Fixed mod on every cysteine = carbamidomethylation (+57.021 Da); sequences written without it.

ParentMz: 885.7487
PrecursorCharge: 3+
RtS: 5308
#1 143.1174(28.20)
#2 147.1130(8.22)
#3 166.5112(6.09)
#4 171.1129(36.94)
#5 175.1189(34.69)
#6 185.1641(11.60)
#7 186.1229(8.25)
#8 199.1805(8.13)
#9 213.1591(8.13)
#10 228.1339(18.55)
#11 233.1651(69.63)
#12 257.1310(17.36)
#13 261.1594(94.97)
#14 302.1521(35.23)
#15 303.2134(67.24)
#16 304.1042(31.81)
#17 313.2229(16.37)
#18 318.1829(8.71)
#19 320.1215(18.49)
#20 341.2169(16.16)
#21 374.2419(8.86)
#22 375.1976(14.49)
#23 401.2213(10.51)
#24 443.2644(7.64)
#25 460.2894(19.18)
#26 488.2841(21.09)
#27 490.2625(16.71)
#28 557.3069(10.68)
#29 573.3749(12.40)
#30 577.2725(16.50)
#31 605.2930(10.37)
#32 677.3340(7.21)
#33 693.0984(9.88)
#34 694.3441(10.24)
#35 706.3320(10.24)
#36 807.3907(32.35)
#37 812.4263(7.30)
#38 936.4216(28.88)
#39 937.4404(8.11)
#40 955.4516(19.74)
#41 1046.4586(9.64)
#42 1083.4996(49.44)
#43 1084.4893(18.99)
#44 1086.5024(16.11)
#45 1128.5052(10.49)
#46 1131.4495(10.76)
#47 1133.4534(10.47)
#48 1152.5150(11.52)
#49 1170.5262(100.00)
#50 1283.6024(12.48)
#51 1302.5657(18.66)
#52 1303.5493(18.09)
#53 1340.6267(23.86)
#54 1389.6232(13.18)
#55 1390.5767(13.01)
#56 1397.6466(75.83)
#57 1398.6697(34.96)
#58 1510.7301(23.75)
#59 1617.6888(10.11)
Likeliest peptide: AVMVSHYIHDLSSEMFNEFDKR [confident, 99%]
Elemental formula: C117H175N31O36S2
Calculated monoisotopic mass: 2654.2257 Da
Precursor error: -0.6 ppm
Backbone bonds with an ion: 12 of 21
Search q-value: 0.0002
Neutral mass: 2654.224 Da
Ion assignments:
  143.1174 a2
  171.1129 b2
  175.1189 y1
  302.1521 b3
  303.2134 y2
  401.2213 b4
  577.2725 b10^2
  677.3340 b12^2
  694.3441 y5
  937.4404 y7-H2O
  955.4516 y7
  1084.4893 y17^2
  1086.5024 y8
  1283.6024 y21-H2O^2
  1302.5657 y10
  1389.6232 y11

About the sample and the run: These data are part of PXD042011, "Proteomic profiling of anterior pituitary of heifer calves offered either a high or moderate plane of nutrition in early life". The sample was taken from Bos taurus. Recorded for this sample: material: anterior pituitary; time: 21 weeks of age. Proteolytic enzyme: trypsin. The measurements used Q Exactive HF as the mass spectrometer and HCD for fragmentation.